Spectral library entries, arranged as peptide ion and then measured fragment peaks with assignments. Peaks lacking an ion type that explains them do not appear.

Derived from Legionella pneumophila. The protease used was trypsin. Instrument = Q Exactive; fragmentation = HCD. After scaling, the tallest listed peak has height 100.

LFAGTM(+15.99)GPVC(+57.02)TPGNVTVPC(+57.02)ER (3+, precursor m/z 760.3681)
pico 173.129 intens. 82 int. VT-CO, pico 175.119 intens. 22 y_1, pico 201.124 intens. 82 int. VT,
pico 304.162 intens. 3 y_2, pico 363.133 intens. 3 int. GTM(+15.99)G, pico 544.220 intens. 36 y_4-NH3,
pico 561.246 intens. 100 y_4, pico 660.315 intens. 8 y_5, pico 743.351 intens. 3 y_6-H2O,
pico 744.336 intens. 4 y_6-NH3, pico 821.891 intens. 2 y_15^2, pico 860.431 intens. 3 y_7,
pico 974.435 intens. 2 y_18^2, pico 974.944 intens. 3 y_18^2 M+1, pico 1128.549 intens. 30 y_10,
pico 1229.597 intens. 8 y_11, pico 1389.629 intens. 8 y_12
Assignment confidence: probable